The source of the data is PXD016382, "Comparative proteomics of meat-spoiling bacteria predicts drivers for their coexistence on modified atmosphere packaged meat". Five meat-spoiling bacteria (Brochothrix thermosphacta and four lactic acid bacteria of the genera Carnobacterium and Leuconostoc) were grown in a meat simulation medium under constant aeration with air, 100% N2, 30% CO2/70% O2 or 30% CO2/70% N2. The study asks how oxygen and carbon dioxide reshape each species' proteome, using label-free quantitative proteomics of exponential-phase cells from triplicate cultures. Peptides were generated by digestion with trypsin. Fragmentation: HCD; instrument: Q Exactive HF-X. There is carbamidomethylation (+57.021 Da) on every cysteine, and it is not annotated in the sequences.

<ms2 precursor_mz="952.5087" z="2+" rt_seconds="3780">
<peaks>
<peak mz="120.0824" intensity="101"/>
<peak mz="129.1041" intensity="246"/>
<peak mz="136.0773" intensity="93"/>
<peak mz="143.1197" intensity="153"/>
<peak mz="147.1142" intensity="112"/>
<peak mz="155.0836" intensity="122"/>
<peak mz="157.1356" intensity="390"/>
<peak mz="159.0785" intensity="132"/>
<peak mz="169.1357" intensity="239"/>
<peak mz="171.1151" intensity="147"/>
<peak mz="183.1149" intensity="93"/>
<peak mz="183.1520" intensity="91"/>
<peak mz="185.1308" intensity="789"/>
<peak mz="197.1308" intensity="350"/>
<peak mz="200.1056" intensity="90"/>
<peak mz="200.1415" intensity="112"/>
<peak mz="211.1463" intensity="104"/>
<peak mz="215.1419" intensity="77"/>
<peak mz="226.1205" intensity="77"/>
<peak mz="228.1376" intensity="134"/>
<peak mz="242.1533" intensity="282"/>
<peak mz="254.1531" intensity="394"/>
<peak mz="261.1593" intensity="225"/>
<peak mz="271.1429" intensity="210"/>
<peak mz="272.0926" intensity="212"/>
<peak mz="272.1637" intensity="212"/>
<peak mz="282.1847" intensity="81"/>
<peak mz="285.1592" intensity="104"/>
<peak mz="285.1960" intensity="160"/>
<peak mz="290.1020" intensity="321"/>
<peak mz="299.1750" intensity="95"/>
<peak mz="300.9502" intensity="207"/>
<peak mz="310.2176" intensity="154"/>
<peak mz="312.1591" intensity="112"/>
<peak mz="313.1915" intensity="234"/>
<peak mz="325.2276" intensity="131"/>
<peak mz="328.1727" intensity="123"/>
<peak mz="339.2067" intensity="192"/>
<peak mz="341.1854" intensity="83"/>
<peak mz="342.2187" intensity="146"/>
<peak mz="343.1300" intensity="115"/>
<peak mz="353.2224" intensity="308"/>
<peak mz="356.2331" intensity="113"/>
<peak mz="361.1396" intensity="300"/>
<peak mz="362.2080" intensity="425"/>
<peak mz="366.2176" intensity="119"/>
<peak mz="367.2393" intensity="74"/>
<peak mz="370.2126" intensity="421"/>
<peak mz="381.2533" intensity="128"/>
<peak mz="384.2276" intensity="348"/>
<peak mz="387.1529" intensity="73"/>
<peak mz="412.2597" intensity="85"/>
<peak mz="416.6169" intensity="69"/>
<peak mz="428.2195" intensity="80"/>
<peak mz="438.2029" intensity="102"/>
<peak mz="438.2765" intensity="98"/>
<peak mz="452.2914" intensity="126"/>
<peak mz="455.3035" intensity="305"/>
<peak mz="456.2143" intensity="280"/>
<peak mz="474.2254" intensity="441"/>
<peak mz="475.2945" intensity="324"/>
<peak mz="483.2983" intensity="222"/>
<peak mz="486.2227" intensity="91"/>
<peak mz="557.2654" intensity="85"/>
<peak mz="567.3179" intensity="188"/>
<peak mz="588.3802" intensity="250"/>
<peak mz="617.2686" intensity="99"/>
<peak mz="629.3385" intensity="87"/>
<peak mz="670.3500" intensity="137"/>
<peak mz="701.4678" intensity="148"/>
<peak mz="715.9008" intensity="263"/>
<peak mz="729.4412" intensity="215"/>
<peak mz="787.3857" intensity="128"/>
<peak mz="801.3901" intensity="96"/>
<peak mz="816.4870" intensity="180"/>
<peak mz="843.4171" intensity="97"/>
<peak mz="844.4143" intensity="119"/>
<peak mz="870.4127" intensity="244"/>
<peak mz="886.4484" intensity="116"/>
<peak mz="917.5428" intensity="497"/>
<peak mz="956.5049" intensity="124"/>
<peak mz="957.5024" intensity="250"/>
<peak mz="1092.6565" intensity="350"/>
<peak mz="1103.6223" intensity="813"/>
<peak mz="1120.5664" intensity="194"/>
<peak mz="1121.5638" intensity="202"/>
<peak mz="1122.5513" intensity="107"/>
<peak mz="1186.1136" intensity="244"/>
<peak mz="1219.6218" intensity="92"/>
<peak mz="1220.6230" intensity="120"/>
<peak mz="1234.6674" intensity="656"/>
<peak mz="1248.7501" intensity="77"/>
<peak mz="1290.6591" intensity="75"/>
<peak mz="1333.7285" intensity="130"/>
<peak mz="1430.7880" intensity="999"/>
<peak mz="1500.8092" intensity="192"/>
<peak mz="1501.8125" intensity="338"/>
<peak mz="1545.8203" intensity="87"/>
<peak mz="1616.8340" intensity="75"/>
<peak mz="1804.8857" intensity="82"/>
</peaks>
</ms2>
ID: IASSDPVMWTDILLTNK
Conf.: 0.99
Other candidates: none found
Modified residues: none
Mass error: +14.0 ppm
Backbone bonds with an ion: 15 of 16
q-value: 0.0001
From protein: Prephenate dehydrogenase (RAK27_03170, A0AAW9JZR2)
Location: 228-244
Organism: Carnobacterium maltaromaticum
Order taken from the database: I1-A2
Annotated peaks: 129.1041 is y1-H2O+, 147.1142 is y1+, 157.1356 is a2+, 185.1308 is b2+, 254.1531 is b3-H2O+, 261.1593 is y2+, 272.0926 is int SSD-H2O, 272.1637 is b3+, 290.1020 is int SSD, 312.1591 is int DPV, 328.1727 is int PVM, 341.1854 is b4-H2O+, 361.1396 is int ASSD, 362.2080 is y3+, 387.1529 is int SSDP, 456.2143 is b5-H2O+, 474.2254 is b5+, 475.2945 is y4+, 588.3802 is y5+, 670.3500 is b7+, 701.4678 is y6+, 715.9008 is y12++, 801.3901 is b8+, 816.4870 is y7+, 917.5428 is y8+, 1103.6223 is y9+, 1234.6674 is y10+, 1333.7285 is y11+, 1430.7880 is y12+, 1545.8203 is y13+